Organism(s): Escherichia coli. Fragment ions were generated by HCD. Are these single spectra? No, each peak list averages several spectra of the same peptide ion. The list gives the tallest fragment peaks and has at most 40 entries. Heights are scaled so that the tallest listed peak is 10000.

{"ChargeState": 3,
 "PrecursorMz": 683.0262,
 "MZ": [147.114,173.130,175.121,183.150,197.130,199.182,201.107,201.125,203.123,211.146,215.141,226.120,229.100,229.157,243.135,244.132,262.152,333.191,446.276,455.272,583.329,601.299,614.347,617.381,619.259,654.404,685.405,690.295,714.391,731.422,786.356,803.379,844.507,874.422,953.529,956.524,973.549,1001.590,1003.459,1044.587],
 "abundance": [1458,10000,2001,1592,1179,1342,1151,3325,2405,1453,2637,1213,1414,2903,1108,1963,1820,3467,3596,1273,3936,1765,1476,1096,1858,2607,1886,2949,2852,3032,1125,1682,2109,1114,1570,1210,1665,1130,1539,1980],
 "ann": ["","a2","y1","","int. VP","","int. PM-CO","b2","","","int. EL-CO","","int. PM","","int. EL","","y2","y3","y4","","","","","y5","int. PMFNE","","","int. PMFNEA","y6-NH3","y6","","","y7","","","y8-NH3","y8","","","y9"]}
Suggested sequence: TVPMFNEALAELNK[+43.0058]IASR
Confidence: 99%
Mods: carbamylation on K14
Chemical formula: C89H147N25O28S
Theoretical neutral mass: 2046.0568 Da
Explained intensity: 59%
Bonds covered: 10 of 17
Residues whose order the peaks leave open: T1-V2, P3-L9